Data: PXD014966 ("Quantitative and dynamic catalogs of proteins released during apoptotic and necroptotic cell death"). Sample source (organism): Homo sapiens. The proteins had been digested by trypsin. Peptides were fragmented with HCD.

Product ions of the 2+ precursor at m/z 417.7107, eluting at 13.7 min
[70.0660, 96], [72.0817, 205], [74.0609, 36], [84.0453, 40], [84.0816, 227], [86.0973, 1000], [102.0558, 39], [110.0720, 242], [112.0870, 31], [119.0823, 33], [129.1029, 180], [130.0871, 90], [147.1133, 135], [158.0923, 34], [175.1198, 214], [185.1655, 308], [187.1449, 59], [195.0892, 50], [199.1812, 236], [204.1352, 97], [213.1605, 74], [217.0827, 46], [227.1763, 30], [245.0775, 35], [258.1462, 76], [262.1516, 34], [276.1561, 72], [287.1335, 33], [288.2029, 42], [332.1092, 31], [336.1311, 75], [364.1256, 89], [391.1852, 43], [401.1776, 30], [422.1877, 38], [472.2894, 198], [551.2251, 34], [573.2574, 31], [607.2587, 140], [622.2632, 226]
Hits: {"LVAEC[+57.0215]SR": 0.99}
Modifications: carbamidomethylation on C5 | Chemical formula: C33H59N11O12S | Error: +0.4 ppm | Share of listed intensity explained: 48% | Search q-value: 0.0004 | Measured neutral mass: 833.407 Da | Residues the ladder does not order: L1-V2
Annotated peaks: 72.0817 [immonium V], 84.0453 [immonium E-H2O], 86.0973 [immonium L/I], 102.0558 [immonium E], 112.0870 [immonium R-NH3], 158.0923 [y1-NH3], 175.1198 [y1], 185.1655 [a2], 213.1605 [b2], 262.1516 [y2], 422.1877 [y3], 551.2251 [y4], 622.2632 [y5]